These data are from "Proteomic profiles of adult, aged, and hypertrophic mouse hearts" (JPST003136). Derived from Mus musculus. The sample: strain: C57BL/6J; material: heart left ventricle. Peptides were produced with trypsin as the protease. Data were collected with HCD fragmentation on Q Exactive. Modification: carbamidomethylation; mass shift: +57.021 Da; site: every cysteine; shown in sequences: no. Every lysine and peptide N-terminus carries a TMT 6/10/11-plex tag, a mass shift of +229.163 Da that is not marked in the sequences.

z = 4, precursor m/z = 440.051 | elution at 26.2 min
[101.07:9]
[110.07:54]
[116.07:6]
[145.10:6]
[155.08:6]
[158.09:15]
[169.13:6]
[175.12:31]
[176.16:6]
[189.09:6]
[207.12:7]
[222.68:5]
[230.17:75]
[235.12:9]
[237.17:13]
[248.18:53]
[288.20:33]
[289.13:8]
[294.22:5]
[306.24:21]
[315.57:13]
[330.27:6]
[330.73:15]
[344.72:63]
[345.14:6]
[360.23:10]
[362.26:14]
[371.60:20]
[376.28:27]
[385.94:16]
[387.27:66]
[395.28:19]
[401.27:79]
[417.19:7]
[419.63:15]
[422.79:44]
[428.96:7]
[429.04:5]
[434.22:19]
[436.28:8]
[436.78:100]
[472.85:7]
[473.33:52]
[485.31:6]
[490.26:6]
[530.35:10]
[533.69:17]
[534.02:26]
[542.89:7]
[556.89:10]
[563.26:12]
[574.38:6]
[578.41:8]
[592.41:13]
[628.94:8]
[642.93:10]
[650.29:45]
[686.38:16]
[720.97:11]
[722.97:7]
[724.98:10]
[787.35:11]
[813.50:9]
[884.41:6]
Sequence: KKPAATPK 99%
Molecular formula: C70[13C]16H149N15[15N]4O18
Calculated mass: 1756.1746 Da
Cleavages seen: 6 of 7
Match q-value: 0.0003
Order not shown by the fragments: P3-A4
Matched peaks:
whole tag 230.17
y2 473.33
y1 376.28
b4(3+) 371.60
b5(3+) 395.28
b5(2+) 592.41
y2(2+) 237.17
b2(3+) 315.57
b4(2+) 556.89
b6(2+) 642.93
y6 813.50
b6(3+) 428.96
b2(2+) 472.85
y3 574.38
b1(2+) 294.22